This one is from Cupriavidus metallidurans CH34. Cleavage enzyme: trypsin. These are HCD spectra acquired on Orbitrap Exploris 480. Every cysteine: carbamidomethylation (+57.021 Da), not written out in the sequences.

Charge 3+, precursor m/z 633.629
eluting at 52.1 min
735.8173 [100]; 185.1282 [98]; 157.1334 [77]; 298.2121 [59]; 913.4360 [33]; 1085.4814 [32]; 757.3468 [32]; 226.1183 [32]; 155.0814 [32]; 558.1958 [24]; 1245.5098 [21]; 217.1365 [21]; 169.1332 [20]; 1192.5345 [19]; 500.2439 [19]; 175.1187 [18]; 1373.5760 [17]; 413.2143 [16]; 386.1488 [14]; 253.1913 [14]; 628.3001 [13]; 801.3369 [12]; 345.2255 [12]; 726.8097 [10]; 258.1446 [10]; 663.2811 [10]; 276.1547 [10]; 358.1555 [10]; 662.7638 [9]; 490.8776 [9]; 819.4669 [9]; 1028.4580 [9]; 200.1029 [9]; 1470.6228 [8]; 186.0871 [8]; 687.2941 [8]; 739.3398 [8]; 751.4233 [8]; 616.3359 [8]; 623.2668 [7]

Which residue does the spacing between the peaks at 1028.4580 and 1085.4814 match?
Gap: 57.0234 | Match: glycine (G) | Residue mass: 57.0215

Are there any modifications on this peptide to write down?
None.

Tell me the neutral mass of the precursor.
With 1.00728 as the proton mass, (m/z − 1.00728) × 3 = 1897.865 Da.

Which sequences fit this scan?
ALIMPGACGDGVEQSHEK - 0.99

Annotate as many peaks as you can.
276.1547 = y2, 413.2143 = y3, 500.2439 = y4, 628.3001 = y5, 757.3468 = y6, 913.4360 = y8, 1028.4580 = y9, 1085.4814 = y10, 1245.5098 = y11, 623.2668 = y11^2+, 1373.5760 = y13, 687.2941 = y13^2+, 1470.6228 = y14, 735.8173 = y14^2+, 801.3369 = y15^2+, 185.1282 = b2, 298.2121 = b3, 258.1446 = y2-18, 739.3398 = y6-18, 726.8097 = y14-18^2+, 157.1334 = a2, 155.0814 = internal PG, 226.1183 = internal PGA, 386.1488 = internal PGAC, 558.1958 = internal PGACGD

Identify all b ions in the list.
b2 and b3.